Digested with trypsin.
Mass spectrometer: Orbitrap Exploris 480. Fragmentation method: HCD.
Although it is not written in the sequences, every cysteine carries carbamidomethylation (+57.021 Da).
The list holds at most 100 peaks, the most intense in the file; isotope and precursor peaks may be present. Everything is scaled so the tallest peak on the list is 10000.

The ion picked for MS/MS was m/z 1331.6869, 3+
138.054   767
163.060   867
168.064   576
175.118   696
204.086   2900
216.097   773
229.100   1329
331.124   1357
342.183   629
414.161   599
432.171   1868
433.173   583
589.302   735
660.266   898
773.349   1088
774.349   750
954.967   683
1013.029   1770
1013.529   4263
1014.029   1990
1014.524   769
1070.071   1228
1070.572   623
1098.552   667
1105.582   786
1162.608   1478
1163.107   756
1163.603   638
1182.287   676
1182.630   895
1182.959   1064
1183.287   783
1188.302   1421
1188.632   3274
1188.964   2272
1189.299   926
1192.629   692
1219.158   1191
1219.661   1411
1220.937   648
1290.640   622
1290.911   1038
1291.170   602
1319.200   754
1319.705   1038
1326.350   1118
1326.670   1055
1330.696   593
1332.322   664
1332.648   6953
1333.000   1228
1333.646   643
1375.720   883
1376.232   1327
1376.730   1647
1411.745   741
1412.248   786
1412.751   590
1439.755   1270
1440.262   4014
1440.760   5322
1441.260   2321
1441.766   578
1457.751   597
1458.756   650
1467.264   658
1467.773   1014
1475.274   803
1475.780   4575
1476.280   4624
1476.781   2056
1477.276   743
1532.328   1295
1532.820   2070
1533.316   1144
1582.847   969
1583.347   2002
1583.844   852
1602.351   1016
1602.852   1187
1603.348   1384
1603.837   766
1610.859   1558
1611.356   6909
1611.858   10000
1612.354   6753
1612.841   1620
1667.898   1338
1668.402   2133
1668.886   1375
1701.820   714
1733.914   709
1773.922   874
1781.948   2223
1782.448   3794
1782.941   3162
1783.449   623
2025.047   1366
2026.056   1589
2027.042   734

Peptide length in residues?
Residues: 37.

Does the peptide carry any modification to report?
Modifications to report: none.

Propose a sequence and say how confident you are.
TNDTPMIGTLAGANSLLNALPEEVIQHTFNLKSQQAR
How sure: secure

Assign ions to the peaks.
* 175.118 = y1
* 216.097 = b2
* 331.124 = b3
* 342.183 = internal PMI
* 414.161 = b4-18
* 432.171 = b4
* 433.173 = b4 13C
* 589.302 = y5
* 660.266 = b6
* 773.349 = b7
* 774.349 = b7 13C
* 1013.029 = y17^2
* 1192.629 = y10
* 1375.720 = y24^2
* 1376.232 = y24^2 13C
* 1376.730 = y24^2 13C2
* 1439.755 = y26^2
* 1440.262 = y26^2 13C
* 1440.760 = y26^2 13C2
* 1441.260 = y26^2 13C3
* 1457.751 = y12
* 1458.756 = y12 13C
* 1475.274 = y27^2
* 1602.351 = y30-17^2
* 1602.852 = y30-17^2 13C
* 1603.348 = y30-17^2 13C2
* 1603.837 = y30-17^2 13C3
* 1610.859 = y30^2
* 1781.948 = y15-17
* 1782.941 = y15-17 13C
* 2025.047 = y17
* 2026.056 = y17 13C
* 2027.042 = y17 13C2

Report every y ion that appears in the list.
y1, y5, y10, y12, y17, y24, y26, y27 and y30.

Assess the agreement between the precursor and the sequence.
Using the theoretical m/z of 1331.6881, one obtains an error of -0.9 ppm.

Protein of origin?
Glycinin G1 (GY1, P04776, Glycine max), residues 436 to 472.